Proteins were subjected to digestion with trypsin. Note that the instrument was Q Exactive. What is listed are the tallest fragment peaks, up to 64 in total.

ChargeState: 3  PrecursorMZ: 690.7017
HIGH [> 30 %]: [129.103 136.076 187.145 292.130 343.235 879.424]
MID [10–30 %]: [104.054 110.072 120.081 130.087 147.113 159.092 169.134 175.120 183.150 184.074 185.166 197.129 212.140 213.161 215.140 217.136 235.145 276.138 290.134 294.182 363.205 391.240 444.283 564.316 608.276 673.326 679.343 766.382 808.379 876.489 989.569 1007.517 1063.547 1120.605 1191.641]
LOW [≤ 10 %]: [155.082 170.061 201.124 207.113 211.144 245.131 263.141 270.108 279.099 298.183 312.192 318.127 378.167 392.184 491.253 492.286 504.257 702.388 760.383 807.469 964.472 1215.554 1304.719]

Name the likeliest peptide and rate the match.
M[Oxidation]KLDYVLALKAEDFLER (confident, 99%)

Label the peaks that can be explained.
175.12 y1 +R, 564.32 y4 +FLE, 679.34 y5 +D, 808.38 y6 +E, 879.42 y7 +A, 1007.52 y8 +K, 1120.61 y9 +L, 1191.64 y10 +A, 1304.72 y11 +L, 276.14 b2 +M[Oxidation]K, 766.38 b6, 212.14 b2-CH4SO, 702.39 b6-CH4SO, 378.17 internal-DYV, 392.18 internal-LDY, 491.25 internal-LDYV, 104.05 M immonium, 120.08 F immonium, 136.08 Y immonium

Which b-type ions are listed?
b2 and b6.

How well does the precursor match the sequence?
The expected m/z is 690.7028, making the error -1.7 ppm.

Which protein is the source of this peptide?
40S ribosomal protein S9 (un-16, Q7SDY7), residues 89 to 105.

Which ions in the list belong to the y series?
y1, y4, y5, y6, y7, y8, y9, y10 and y11.